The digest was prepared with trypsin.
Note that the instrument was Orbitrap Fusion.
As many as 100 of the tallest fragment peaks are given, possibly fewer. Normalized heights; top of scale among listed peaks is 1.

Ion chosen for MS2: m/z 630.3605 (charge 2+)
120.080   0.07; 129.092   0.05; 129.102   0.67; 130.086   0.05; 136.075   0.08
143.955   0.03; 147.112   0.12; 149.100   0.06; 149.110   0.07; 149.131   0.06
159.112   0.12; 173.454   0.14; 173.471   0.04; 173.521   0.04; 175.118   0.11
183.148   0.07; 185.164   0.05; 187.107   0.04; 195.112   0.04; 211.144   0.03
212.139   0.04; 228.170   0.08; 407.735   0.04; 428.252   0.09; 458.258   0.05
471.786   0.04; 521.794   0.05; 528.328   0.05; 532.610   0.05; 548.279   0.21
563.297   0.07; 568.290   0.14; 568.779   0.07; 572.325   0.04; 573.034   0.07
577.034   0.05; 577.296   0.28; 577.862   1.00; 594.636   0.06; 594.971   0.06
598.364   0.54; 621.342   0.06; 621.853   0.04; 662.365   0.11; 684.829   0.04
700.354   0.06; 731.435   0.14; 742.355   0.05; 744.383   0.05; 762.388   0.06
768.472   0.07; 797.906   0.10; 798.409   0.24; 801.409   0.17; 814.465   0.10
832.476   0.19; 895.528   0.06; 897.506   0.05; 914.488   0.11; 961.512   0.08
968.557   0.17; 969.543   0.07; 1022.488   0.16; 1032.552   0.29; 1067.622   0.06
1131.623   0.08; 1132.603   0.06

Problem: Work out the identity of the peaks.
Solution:
ion	m/z
b6	598.364
y10	1032.552
y8	832.476
y10-CH4SO	968.557
y1	175.118
y6	662.365
b4	428.252
b2	228.170
y11	1131.623
y9	961.512
b8	768.472
y5	563.297
y11-CH4SO	1067.622
b9^2	458.258
precursor-NH3^2	621.853
b2-NH3	211.144

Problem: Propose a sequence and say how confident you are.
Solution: KVAEGLVAM[Oxidation]AVR (0.99)

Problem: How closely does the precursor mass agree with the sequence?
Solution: From the calculated m/z, 630.3606, an error of -0.2 ppm follows.